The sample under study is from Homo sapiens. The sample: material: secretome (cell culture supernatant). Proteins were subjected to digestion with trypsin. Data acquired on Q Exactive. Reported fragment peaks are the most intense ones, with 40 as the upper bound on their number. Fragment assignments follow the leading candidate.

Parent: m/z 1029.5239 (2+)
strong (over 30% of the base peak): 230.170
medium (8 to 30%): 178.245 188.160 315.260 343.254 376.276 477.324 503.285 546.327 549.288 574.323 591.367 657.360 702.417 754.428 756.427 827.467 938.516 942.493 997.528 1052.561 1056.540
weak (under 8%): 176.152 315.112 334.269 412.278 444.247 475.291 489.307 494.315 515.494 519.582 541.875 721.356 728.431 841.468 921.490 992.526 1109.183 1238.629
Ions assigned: 376.276: y1 | 477.324: y2 | 591.367: y3 | 754.428: y4 | 841.468: y5 | 938.516: y6 | 1052.561: y7 | 1238.629: y9 | 343.254: b1 | 503.285: b2 | 574.323: b3 | 721.356: b4 | 921.490: y6-17 | 657.360: b4-64 | 756.427: b5-64 | 827.467: b6-64 | 942.493: b7-64 | 1056.540: b8-64 | 315.260: a1 | 475.291: a2 | 546.327: a3 | 997.528: precursor-64^2+ | 230.170: tag ion
Best hit: [TMT6plex]-LC[Carbamidomethyl]AM[Oxidation]VADNPSYNTK[TMT6plex] (prob. 99%)
Formula: C82[13C]8H146N20[15N]2O28S2; Theoretical neutral mass: 2057.0327 Da; Backbone bonds with an ion: 12 of 13; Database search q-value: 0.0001; Protein match: DNA ligase 3 (LIG3, P49916); Species: Homo sapiens